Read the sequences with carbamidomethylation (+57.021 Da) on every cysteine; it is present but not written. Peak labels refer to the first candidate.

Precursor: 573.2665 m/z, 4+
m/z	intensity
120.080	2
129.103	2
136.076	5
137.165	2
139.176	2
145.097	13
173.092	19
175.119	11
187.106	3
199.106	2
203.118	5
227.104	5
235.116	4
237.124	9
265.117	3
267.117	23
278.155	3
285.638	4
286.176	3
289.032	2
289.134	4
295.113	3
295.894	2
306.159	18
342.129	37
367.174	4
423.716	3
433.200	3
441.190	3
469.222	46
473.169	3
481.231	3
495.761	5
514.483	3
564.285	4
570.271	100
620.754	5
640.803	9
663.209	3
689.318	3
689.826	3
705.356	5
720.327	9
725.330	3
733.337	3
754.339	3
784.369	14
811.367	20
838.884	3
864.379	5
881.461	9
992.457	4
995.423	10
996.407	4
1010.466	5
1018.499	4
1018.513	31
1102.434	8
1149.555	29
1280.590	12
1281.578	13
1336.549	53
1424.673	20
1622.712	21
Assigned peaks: y1 175.119; y2 306.159; y3 469.222; y3 2+ 235.116; y4 570.271; y4 2+ 285.638; y6 784.369; y8 1010.466; b2 173.092; b3 286.176; b8 881.461; b9 1018.513; b10 1149.555; b11 1280.590; b11 2+ 640.803; b12 2+ 689.318; b14 2+ 811.367; y2-NH3 289.134; y8-H2O 992.457; a2 145.097; int(PE-CO) 199.106; int(PE) 227.104; int(TY-CO) 237.124; int(TY) 265.117; int(YM-CO) 267.117; int(YM) 295.113; int(PED) 342.129; int(MPED) 473.169; int(PHDVFH) 733.337; immonium F 120.080; immonium Y 136.076
Call: TALPHDVFHMMPEDVTYMR
Est. probability: 99%
Not ruled out: nothing close
Mods: none; Bonds covered: 13 of 18; From protein: LOW QUALITY PROTEIN: patronin-like (LOC113493110, A0A7E5VEM0); Residues: 272-290; Taxon: Trichoplusia ni

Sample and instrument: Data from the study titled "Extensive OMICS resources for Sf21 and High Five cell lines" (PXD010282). Organisms in this study: Spodoptera frugiperda and Trichoplusia ni. Experimental condition: strain: High Five; material: cells; extract: tryptic peptides, high pH reversed-phase prefractionated; method: MaxQuant Andromeda peak list, HCD FTMS. Enzymatic digestion was performed using trypsin. Processing: isotope clusters collapsed and converted to charge 1; other peaks left as measured.